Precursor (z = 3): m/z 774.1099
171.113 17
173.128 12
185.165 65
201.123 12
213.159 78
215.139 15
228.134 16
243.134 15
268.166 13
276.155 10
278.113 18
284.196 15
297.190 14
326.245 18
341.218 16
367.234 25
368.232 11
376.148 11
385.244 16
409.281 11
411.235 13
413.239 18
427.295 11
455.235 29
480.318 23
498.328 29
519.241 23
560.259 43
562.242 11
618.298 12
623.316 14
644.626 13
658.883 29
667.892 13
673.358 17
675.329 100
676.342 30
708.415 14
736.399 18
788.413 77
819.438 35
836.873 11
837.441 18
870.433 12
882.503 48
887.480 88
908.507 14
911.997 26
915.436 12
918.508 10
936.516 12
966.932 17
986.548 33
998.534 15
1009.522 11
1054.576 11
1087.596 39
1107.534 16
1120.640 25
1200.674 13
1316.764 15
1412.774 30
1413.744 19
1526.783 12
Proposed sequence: VIITAPAKNPDITVVLGVNEEK
Chance of being right: 0.99
Formula: C104H178N26O33; Precursor error: +1.3 ppm; Explained intensity: 63%; Backbone bonds with an ion: 15 of 21; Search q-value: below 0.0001; Protein match: Glyceraldehyde-3-phosphate dehydrogenase (gap, O67161); Measured neutral mass: 2319.308 Da
Labelled peaks:
171.113 17 int. LG
173.128 12 int. TV-CO
185.165 65 a2
201.123 12 int. TV
213.159 78 b2
215.139 15 int. IT
228.134 16 unassigned
243.134 15 unassigned
268.166 13 unassigned
276.155 10 y2
278.113 18 unassigned
284.196 15 unassigned
297.190 14 int. PAK
326.245 18 b3
341.218 16 unassigned
367.234 25 unassigned
368.232 11 unassigned
376.148 11 unassigned
385.244 16 unassigned
409.281 11 b4-H2O
411.235 13 int. PAKN
413.239 18 unassigned
427.295 11 b4
455.235 29 unassigned
480.318 23 b5-H2O
498.328 29 b5
519.241 23 y4
560.259 43 unassigned
562.242 11 unassigned
618.298 12 y5
623.316 14 int. PAKNPD
644.626 13 unassigned
658.883 29 b13-H2O++
667.892 13 b13++
673.358 17 unassigned
675.329 100 y6
676.342 30 unassigned
708.415 14 b14-H2O++
736.399 18 unassigned
788.413 77 y7
819.438 35 y15-NH3++
836.873 11 unassigned
837.441 18 unassigned
870.433 12 unassigned
882.503 48 unassigned
887.480 88 y8
908.507 14 unassigned
911.997 26 y17++
915.436 12 unassigned
918.508 10 unassigned
936.516 12 unassigned
966.932 17 unassigned
986.548 33 y9
998.534 15 unassigned
1009.522 11 unassigned
1054.576 11 y20++
1087.596 39 y10
1107.534 16 unassigned
1120.640 25 b11
1200.674 13 y11
1316.764 15 b13-H2O
1412.774 30 y13
1413.744 19 unassigned
1526.783 12 y14

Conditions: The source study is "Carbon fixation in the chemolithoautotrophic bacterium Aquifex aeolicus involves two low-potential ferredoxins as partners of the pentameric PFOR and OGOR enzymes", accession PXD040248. Species: Aquifex aeolicus. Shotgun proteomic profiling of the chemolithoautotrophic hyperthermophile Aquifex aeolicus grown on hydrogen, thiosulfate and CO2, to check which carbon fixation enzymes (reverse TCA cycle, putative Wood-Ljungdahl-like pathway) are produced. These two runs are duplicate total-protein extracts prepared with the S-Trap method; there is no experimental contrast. Sample details: strain: VF5; material: cells; medium: SME mineral medium with H2/CO2 and thiosulfate; time: late exponential phase; extract: soluble fraction. The protein sample was treated with trypsin for digestion. The measurements used Q Exactive as the mass spectrometer and HCD for fragmentation.